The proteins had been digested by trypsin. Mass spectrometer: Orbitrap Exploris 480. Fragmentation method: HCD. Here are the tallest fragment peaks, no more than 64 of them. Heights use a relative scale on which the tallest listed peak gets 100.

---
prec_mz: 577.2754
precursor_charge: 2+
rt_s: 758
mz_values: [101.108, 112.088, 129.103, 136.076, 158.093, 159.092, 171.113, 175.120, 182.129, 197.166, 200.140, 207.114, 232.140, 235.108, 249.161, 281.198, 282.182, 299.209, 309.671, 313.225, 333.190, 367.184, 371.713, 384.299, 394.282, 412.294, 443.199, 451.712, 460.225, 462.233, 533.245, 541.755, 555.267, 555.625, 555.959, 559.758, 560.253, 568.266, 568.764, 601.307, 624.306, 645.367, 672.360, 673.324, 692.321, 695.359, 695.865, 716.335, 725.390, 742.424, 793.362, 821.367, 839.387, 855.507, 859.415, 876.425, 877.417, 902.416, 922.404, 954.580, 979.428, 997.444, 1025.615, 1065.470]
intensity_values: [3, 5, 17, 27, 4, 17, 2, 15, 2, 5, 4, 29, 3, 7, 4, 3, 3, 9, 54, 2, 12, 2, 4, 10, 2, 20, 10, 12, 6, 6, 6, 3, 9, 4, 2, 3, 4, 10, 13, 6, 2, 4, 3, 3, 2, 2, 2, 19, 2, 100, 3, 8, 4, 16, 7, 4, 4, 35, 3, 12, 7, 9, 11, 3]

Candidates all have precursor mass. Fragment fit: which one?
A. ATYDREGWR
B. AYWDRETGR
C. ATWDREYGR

B fits best.

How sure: near certain, 99%
Ion assignments: 112.088 (imm R-NH3); 136.076 (imm Y); 158.093 (y1-NH3); 159.092 (imm W); 175.120 (y1); 207.114 (a2); 232.140 (y2); 235.108 (b2); 309.671 (y5(2+)); 333.190 (y3); 367.184 (y6(2+)); 451.712 (y7-NH3(2+)); 460.225 (y7(2+)); 462.233 (y4); 533.245 (y8-NH3(2+)); 541.755 (y8(2+)); 568.266 (precursor-H2O(2+)); 568.764 (precursor-NH3(2+)); 601.307 (y5-NH3); 692.321 (b5); 716.335 (y6-NH3); 793.362 (a6); 821.367 (b6); 902.416 (y7-NH3); 922.404 (b7); 979.428 (b8); 1065.470 (y8-NH3)
Another precursor seems to contribute: KAVIPAAGLGTR, charge 2, m/z 577.36; its peaks: 200.140 (b2); 299.209 (b3); 412.294 (b4); 645.367 (y7); 742.424 (y8); 855.507 (y9); 954.580 (y10); 1025.615 (y11)